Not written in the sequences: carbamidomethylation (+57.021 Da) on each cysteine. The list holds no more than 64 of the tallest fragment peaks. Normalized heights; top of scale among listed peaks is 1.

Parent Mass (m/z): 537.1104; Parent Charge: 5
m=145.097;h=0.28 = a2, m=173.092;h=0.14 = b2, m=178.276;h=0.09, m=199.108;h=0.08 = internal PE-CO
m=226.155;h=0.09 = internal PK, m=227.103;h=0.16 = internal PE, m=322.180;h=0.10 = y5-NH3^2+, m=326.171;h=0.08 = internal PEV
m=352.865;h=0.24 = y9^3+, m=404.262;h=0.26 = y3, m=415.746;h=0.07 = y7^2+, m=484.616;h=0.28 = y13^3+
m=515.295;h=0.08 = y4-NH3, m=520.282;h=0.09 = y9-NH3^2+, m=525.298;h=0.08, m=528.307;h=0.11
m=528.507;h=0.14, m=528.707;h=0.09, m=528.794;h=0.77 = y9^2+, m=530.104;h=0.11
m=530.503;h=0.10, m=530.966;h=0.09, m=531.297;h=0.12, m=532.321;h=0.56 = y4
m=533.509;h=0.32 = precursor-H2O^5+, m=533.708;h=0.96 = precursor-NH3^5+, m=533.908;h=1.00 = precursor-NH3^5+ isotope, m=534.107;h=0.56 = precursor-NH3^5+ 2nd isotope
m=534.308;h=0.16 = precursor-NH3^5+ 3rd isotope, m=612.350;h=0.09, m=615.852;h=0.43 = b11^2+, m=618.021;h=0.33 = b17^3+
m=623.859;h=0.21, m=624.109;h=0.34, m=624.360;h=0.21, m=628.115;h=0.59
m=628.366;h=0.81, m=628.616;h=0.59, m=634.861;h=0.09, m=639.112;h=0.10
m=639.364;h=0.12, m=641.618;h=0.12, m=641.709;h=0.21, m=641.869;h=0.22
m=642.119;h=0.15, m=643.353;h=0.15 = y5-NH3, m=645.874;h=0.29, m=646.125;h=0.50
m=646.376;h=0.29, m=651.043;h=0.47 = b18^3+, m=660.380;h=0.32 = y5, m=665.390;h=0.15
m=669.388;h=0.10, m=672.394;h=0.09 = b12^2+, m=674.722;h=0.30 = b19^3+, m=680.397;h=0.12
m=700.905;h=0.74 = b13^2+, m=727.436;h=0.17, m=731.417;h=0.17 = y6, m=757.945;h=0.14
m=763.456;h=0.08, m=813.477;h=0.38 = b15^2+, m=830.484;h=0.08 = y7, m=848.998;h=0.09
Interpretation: TAATFARRLLELGPKPEVAQQTRK
Probability correct: 0.90
Other candidates: none close
Mods: none | Molecular formula: C118H201N37O34 | Calculated monoisotopic mass: 2680.5137 Da | Mass error: +0.7 ppm | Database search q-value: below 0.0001 | Measured neutral mass: 2680.516 Da | Order not shown by the fragments: T1-A2, A3-E11, P14-K15, P16-E17, T22-K24

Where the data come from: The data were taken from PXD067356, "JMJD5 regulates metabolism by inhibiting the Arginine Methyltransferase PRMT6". The study's record names Homo sapiens and Mus musculus. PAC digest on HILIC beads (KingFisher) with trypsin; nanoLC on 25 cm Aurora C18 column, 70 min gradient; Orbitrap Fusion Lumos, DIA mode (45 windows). Experimental condition: genotype: JMJD5 catalytically dead mutant. Digest: trypsin. Data were collected with HCD fragmentation on Orbitrap Fusion Lumos.